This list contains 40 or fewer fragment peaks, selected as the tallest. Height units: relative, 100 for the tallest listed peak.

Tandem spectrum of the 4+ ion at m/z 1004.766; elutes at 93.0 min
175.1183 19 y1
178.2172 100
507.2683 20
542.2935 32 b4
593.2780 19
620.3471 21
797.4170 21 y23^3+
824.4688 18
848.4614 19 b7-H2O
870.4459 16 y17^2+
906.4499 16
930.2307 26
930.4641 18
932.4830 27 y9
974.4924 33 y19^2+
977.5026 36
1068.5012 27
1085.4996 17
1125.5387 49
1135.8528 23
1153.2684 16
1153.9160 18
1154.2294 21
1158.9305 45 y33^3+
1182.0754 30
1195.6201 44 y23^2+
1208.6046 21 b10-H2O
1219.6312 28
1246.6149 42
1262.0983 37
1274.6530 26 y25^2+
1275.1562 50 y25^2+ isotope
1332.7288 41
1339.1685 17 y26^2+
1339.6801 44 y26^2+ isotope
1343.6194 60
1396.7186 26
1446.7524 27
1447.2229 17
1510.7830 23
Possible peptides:
  DAIK[GG]PNLMQTLEGTPVFVHAGPFANIAHGNSSIIADR	weak
Precursor neutral mass: 4015.035 Da

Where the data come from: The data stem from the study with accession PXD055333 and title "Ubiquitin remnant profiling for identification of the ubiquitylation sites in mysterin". The sample was prepared from Homo sapiens. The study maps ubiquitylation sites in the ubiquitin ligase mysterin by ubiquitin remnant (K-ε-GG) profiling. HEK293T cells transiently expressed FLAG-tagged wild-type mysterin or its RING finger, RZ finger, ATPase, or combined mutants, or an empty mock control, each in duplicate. Experimental condition: strain: HEK293T; material: cells; genotype: mysterin RING finger mutant (H4014N) overexpression; extract: K-ε-GG ubiquitin remnant peptide enrichment. The proteins had been digested by trypsin. The measurements used Orbitrap Fusion Lumos as the mass spectrometer and HCD for fragmentation.